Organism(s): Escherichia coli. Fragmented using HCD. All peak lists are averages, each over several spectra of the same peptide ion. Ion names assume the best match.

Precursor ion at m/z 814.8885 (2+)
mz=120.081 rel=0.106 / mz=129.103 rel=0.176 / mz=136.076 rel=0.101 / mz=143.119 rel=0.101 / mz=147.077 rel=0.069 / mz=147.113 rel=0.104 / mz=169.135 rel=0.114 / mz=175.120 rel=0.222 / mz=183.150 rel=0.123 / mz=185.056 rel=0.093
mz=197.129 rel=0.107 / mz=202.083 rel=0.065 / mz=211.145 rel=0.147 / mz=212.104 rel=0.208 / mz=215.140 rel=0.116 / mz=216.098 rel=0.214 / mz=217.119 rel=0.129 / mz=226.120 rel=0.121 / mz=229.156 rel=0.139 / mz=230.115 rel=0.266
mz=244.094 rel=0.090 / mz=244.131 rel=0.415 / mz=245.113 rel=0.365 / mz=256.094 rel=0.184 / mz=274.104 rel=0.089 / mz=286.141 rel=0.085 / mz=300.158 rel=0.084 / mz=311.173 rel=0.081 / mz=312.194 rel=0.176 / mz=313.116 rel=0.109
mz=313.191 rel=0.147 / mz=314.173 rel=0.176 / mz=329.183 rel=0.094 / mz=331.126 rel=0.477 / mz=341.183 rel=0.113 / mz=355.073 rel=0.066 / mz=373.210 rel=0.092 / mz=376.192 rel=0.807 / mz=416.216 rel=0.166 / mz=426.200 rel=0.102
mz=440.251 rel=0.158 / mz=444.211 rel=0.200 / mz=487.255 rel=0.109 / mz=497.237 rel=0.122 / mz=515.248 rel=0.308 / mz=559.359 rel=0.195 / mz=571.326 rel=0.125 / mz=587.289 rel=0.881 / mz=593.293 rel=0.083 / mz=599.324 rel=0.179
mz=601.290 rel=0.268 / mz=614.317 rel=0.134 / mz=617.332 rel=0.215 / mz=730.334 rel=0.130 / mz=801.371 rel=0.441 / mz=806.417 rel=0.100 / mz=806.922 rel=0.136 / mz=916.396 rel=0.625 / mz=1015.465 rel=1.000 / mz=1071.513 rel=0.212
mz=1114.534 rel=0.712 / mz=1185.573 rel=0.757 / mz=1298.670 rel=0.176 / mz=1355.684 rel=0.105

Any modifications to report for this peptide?
Negative.

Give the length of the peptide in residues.
Peptide length = 16 residues.

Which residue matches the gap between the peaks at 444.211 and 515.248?
That is a gap of 71.037, so it matches alanine (A) (residue mass 71.037).

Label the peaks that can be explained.
175.120 is y(1), 185.056 is b(2)-H2O, 216.098 is internal-SAG, 256.094 is b(3)-H2O, 274.104 is b(3), 286.141 is internal-VDA, 313.116 is b(4)-H2O, 313.191 is internal-AGLA, 314.173 is internal-VVD, 329.183 is internal-SAGL, 331.126 is b(4), 416.216 is a(5), 426.200 is b(5)-H2O, 444.211 is b(5), 487.255 is a(6), 497.237 is b(6)-H2O, 515.248 is b(6), 593.293 is y(11)^2+, 601.290 is y(5), 614.317 is b(7), 730.334 is y(6), 801.371 is y(7), 916.396 is y(8), 1015.465 is y(9), 1114.534 is y(10), 1185.573 is y(11), 1355.684 is y(13)

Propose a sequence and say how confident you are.
DSAGLAVVDAEGHMTR (99%)

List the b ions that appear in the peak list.
b3, b4, b5, b6 and b7.

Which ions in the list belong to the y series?
y1, y5, y6, y7, y8, y9, y10, y11 and y13.

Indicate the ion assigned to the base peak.
The peak at m/z 1015.465 is y(9): the last 9 residues (VDAEGHMTR), charge 1+.

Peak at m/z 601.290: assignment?
The m/z 601.290 peak is y(5), meaning the last 5 residues (GHMTR), charge 1+.